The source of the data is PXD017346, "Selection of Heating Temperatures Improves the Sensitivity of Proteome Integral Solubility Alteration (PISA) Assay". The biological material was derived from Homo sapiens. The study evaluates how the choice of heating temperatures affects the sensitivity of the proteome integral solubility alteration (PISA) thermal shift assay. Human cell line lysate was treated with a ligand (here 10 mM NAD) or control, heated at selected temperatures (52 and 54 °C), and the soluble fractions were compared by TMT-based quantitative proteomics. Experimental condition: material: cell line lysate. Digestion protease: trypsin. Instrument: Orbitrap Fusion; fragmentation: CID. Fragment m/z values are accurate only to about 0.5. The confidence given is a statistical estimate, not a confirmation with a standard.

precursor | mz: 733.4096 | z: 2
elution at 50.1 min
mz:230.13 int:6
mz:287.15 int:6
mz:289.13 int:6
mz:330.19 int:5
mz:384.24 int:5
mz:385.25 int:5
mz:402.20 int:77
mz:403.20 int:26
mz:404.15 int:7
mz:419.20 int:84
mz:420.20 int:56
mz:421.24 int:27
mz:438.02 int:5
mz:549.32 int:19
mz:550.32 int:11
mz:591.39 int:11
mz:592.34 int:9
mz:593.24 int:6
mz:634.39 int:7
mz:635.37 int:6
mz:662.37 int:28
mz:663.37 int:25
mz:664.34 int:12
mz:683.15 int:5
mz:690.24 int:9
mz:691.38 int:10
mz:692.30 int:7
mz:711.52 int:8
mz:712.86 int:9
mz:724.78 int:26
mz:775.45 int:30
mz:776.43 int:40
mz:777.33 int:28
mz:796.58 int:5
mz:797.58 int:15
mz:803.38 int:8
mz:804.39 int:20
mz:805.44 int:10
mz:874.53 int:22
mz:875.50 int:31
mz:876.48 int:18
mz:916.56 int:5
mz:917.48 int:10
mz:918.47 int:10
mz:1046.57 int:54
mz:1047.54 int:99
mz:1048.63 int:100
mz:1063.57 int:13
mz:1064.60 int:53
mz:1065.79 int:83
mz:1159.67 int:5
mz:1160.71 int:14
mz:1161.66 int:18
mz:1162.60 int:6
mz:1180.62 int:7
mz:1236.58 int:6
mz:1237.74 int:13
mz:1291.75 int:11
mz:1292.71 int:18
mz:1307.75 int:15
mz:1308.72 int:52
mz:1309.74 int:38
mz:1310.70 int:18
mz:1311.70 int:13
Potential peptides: {"(tmt)-GDFILVGDLMR via the M+1 peak": "90%"}
PTMs: a TMT 6/10/11-plex tag on the N-terminus | Theoretical neutral mass: 1463.8009 Da | Explained intensity: 31% | Bonds covered: 8 of 10 | Precursor neutral mass: 1464.805 Da (M+1 peak)
Marked peaks:
b1 287.15
y2-NH3 289.13
b2-H2O 384.24
b2 402.20
b2 isotope 403.20
y3 419.20
b3 549.32
y5 591.39
a4 634.39
b4 662.37
y6 690.24
b5 775.45
y7 803.38
b6 874.53
y8 916.56
b8 1046.57
y9 1063.57
b9 1159.67
y10-NH3 1161.66
y10-NH3 isotope 1162.60